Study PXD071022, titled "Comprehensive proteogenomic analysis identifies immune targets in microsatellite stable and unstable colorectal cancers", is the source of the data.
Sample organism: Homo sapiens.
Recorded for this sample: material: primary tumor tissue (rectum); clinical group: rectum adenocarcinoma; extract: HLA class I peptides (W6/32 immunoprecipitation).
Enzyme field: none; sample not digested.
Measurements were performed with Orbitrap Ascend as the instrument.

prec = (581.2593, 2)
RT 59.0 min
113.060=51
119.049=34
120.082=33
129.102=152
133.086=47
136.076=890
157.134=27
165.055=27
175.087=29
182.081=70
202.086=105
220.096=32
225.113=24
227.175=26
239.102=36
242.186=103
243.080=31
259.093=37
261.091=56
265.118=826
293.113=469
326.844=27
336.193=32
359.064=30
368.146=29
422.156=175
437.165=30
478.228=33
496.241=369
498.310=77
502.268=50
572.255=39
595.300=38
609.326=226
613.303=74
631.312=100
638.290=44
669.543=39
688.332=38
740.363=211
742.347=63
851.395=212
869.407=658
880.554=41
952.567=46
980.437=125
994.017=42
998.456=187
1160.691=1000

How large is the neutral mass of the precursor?
It is 1160.504 Da, since (m/z − 1.00728) × 2 gives that value.

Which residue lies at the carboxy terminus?
The residue is tyrosine (Y).

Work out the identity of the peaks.
182.081 y1 +Y, 239.102 y2 +G, 368.146 y3 +E, 496.241 y4 +K, 609.326 y5 +L, 740.363 y6 +M, 869.407 y7 +E, 998.456 y8 +E, 293.113 b2 +YE, 422.156 b3 +E, 980.437 b8, 478.228 y4-H2O, 851.395 y7-H2O, 265.118 a2, 572.255 precursor-H2O++, 242.186 internal-LK, 243.080 internal-EM-H2O, 259.093 internal-EE, 261.091 internal-EM, 502.268 internal-EMLK, 136.076 imm(Y)

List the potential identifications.
YEEMLKEGY
ID confidence: firm